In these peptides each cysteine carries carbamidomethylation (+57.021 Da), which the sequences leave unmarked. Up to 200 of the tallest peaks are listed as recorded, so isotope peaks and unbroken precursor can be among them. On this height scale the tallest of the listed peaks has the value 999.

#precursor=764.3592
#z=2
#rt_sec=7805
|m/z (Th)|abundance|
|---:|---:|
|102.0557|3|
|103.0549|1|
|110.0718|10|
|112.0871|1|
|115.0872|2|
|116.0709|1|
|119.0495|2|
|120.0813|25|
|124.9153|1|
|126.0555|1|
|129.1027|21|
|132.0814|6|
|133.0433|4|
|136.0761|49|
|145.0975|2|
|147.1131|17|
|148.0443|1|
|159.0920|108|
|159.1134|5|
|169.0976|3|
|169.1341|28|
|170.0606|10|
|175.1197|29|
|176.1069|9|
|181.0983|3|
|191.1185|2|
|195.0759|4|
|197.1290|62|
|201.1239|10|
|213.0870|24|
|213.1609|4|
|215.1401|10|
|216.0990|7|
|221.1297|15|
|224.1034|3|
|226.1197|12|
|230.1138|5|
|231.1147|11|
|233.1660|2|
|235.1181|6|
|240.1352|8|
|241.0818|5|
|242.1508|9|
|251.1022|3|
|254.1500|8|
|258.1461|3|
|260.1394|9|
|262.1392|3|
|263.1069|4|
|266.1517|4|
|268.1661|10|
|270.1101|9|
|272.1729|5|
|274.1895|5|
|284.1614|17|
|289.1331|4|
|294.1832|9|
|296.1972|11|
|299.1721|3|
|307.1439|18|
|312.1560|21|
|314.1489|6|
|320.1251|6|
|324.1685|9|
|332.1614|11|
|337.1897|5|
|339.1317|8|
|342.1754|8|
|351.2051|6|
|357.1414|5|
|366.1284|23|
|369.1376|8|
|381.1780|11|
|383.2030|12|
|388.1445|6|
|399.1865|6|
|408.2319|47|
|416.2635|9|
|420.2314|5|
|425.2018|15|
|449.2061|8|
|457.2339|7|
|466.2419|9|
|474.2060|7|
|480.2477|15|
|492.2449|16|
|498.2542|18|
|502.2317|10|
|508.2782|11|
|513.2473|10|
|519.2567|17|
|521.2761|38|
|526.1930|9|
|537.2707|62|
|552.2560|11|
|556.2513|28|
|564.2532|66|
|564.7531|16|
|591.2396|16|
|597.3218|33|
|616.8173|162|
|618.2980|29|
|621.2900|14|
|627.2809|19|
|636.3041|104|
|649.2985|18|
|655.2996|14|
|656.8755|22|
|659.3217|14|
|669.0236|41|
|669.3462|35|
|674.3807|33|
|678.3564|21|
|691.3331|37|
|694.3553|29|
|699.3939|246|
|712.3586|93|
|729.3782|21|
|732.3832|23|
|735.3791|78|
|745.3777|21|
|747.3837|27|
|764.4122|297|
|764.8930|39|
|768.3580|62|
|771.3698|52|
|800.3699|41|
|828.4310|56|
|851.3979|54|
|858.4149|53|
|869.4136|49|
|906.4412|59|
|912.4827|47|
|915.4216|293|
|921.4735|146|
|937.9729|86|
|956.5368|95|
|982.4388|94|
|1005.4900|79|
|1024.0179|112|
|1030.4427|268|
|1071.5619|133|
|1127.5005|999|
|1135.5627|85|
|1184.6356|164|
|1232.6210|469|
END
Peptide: LTWPDGSAYEGGFK
ID confidence: 0.99
Modifications: none
Chemical formula: C71H98N16O22
Calculated monoisotopic mass: 1526.7042 Da
Error: -0.2 ppm
Matched intensity: 36%
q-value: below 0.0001
Fragment ions:
ion	m/z
imm(E)	102.0557
imm(F)	120.0813
y1-H2O	129.1027
imm(Y)	136.0761
y1	147.1131
imm(W)	159.0920
b2-H2O	197.1290
b2	215.1401
internal GSA	216.0990
internal PDG	270.1101
y2	294.1832
y3	351.2051
internal PDGS	357.1414
b3-H2O	383.2030
y4	408.2319
y9-H2O++	449.2061
y5-H2O	519.2567
y5	537.2707
y11++	564.2532
y11++ isotope	564.7531
internal PDGSAY	591.2396
y7	771.3698
y8	858.4149
y9	915.4216
y10	1030.4427
y11	1127.5005
Probably co-isolated: VPVPDVSVVDLTCK (2+), giving b3 296.1972, y2 307.1439, b5 508.2782, y4 521.2761, y5 636.3041, y8 921.4735, y10 1135.5627, y11 1232.6210

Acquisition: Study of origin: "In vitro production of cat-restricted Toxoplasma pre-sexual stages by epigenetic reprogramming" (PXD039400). The study's record names Homo sapiens and Toxoplasma gondii RH. Sample details: strain: RH AP2XII-1 mAID / AP2XI-2 mAID; material: infected human foreskin fibroblast cells; genotype: AP2XII-1 and AP2XI-2 conditional double knockdown (auxin-inducible degron); treatment: indole-3-acetic acid (AP2 depletion); time: 48 h; medium: DMEM with 10% fetal bovine serum. Peptides were generated by digestion with trypsin. Instrument for these spectra: Q Exactive HF.